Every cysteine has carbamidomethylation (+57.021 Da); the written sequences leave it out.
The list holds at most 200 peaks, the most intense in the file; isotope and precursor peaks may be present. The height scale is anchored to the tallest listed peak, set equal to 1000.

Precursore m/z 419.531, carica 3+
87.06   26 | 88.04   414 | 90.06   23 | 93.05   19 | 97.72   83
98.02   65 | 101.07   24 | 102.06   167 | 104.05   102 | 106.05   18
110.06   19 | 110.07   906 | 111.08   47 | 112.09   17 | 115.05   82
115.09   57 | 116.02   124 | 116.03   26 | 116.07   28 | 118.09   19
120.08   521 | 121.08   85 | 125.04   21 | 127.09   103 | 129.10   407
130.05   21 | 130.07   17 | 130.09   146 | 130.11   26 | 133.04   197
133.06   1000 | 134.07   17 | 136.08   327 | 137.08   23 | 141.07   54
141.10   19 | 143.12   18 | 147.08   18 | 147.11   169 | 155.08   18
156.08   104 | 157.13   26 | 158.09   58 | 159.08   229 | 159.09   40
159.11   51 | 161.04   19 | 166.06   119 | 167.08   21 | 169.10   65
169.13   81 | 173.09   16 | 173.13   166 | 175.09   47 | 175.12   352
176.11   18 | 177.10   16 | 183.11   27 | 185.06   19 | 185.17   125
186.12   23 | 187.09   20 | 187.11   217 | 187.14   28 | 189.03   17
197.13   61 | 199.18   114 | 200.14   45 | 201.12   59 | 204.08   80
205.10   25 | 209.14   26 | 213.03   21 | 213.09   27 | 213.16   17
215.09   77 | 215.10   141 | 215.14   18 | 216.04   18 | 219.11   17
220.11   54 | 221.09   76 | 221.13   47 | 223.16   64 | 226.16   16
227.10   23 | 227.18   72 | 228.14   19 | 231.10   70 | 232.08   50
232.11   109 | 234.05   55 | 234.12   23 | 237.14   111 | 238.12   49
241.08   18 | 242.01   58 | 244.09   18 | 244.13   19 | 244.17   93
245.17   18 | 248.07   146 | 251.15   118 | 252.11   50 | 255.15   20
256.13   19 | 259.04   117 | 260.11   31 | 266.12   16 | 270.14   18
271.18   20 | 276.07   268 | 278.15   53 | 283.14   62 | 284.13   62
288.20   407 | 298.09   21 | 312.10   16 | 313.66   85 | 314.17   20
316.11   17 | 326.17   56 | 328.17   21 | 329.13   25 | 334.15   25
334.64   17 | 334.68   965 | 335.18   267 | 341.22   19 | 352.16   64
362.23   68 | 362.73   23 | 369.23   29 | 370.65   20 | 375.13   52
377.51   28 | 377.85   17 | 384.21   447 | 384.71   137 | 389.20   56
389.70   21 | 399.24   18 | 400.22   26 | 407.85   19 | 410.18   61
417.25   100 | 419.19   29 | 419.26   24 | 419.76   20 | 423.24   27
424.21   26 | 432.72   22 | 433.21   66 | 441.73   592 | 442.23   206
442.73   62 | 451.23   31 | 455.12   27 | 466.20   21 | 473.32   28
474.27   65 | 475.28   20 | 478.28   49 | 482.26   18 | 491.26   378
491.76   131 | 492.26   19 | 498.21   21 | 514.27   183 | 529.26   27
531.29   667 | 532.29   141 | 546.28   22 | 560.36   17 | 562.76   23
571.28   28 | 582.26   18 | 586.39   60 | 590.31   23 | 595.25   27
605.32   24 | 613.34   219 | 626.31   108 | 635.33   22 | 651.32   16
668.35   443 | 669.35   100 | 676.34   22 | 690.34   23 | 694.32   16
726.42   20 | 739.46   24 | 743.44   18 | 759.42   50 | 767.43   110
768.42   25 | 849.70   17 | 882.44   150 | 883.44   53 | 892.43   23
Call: DCVDVHNELR, very high
Modified residues: only the fixed ones
Theoretical neutral mass: 1255.5615 Da
Cleavages seen: 9 of 9
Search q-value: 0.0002
Source protein: SCP domain-containing protein (NEMVEDRAFT_v1g196778, A7RGC8)
Residues: 7-16
Taxon: Nematostella vectensis
Measured neutral mass: 1255.571 Da
Order not shown by the fragments: none
Peak identities: 175.12 y1+, 288.20 y2+, 417.25 y3+, 531.29 y4+, 668.35 y5+, 334.68 y5++, 767.43 y6+, 384.21 y6++, 882.44 y7+, 441.73 y7++, 491.26 y8++, 571.28 y9++, 276.07 b2+, 375.13 b3+, 158.09 y1-NH3+, 271.18 y2-NH3+, 399.24 y3-H2O+, 400.22 y3-NH3+, 651.32 y5-NH3+, 326.17 y5-NH3++, 432.72 y7-H2O++, 433.21 y7-NH3++, 562.76 y9-NH3++, 88.04 a1+, 248.07 a2+, 187.11 int VD-CO, 209.14 int VH-CO, 215.10 int VD, 232.11 int CV-CO, 237.14 int VH, 244.09 int NE, 252.11 int HN, 260.11 int CV, 352.16 int DVH, 451.23 int VDVH, 87.06 imm(N), 102.06 imm(E), 110.07 imm(H), 112.09 imm(R-NH3), 133.04 imm(C(cam)), 111.08 imm(H) M+1, 335.18 y5++ M+1, 384.71 y6++ M+1, 442.23 y7++ M+1, 442.73 y7++ M+2, 491.76 y8++ M+1, 492.26 y8++ M+2, 532.29 y4+ M+1, 669.35 y5+ M+1, 883.44 y7+ M+1

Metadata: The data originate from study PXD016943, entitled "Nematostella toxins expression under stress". The sample derives from Nematostella vectensis. Sample details: material: whole polyps (3 females pooled); strain: North Carolina population; treatment: control (20 °C, normal conditions). Digested with trypsin. Precursors were fragmented using HCD; instrument: Q Exactive.